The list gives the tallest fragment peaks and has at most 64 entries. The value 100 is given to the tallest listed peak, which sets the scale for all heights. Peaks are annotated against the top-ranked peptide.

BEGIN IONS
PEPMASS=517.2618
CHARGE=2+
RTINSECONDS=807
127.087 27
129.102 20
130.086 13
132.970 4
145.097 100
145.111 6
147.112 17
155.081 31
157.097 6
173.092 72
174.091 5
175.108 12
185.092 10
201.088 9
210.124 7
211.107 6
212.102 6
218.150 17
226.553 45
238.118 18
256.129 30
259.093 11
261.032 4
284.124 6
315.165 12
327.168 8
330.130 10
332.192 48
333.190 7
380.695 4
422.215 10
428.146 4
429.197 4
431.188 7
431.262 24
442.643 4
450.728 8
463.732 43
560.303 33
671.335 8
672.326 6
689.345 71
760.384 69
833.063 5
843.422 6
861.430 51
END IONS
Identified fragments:
147.112: y1+ +K
218.150: y2+ +A
332.192: y3+ +N
431.262: y4+ +V
560.303: y5+ +E
689.345: y6+ +E
760.384: y7+ +A
380.695: y7++
861.430: y8+ +T
173.092: b2+ +AT
129.102: y1-H2O+
130.086: y1-NH3+
315.165: y3-NH3+
671.335: y6-H2O+
672.326: y6-NH3+
843.422: y8-H2O+
422.215: y8-H2O++
155.081: b2-H2O+
256.129: b3-H2O+
327.168: b4-H2O+
145.097: a2+
201.088: int. AE
259.093: int. EE
330.130: int. AEE
429.197: int. AEEV
Interpretation: ATTAEEVNAK (0.99)
Monoisotopic mass: 1032.5088 Da; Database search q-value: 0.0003; From protein: Glyceraldehyde-3-phosphate dehydrogenase (SAMN02745226_01588, A0A1M7T5U4); Species: Fervidobacterium gondwanense; Precursor neutral mass: 1032.509 Da

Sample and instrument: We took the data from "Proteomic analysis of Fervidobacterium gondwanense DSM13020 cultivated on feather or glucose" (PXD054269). Organism: Fervidobacterium gondwanense DSM 13020. Proteins extracted by bead-beating, short SDS-PAGE migration, single band excised, cysteine alkylation, trypsin digestion; peptides analysed on Orbitrap Exploris 480 in data-dependent mode; spectral counting quantification. Sample details: strain: DSM 13020; genome: CP126501. Protein digestion was performed with trypsin. The instrument in this experiment was Orbitrap Exploris 480.